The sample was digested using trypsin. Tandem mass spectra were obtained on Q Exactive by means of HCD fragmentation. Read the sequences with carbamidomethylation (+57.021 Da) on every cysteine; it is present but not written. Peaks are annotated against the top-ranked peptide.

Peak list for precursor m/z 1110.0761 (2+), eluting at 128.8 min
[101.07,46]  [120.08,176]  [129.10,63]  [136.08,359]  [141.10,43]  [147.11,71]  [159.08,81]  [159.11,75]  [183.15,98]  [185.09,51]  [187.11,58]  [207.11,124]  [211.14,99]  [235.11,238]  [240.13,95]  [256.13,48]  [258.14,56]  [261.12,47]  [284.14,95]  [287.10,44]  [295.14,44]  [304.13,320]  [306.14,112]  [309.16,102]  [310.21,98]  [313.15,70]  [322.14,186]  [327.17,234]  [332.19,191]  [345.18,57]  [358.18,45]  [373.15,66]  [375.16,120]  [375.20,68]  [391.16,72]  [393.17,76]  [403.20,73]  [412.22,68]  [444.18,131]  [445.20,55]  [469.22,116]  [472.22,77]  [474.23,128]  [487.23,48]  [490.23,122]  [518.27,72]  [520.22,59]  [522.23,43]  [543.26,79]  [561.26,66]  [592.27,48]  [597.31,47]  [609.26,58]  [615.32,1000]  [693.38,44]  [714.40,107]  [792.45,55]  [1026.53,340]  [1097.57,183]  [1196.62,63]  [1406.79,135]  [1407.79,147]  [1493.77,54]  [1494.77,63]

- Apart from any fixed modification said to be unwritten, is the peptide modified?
  No, there is none to report.

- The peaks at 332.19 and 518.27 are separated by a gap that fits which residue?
  Gap: 186.08 | Match: tryptophan (W) | Residue mass: 186.08

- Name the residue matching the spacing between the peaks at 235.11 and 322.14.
  Difference 87.03, in line with serine (S) (residue mass 87.03).

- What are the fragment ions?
  615.32 y5; 136.08 immonium Y; 1026.53 y9; 304.13 b3-H2O; 235.11 b2; 332.19 y3; 322.14 b3; 1097.57 y10; 120.08 immonium F; 207.11 a2; 490.23 b5-H2O; 469.22 int PWGQ; 306.14 int SAF; 714.40 y6; 211.14 int PI; 310.21 int PIV; 183.15 int PI-CO; 284.14 int PW; 159.08 int AS; 159.11 int SV-CO; 403.20 b4-H2O; 518.27 y4; 147.11 y1; 313.15 int PSQ; 412.22 int PSQV; 561.26 b6-H2O; 129.10 y1-H2O; 187.11 int SV; 345.18 int ASVS; 258.14 y2-NH3; 185.09 int SP; 256.13 int APS; 101.07 immonium Q; 295.14 int PSQ-H2O

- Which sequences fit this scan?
  YASVSAFSPIVAPSQVPWGQK - high

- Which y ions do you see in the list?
  y1, y3, y4, y5, y6, y9 and y10.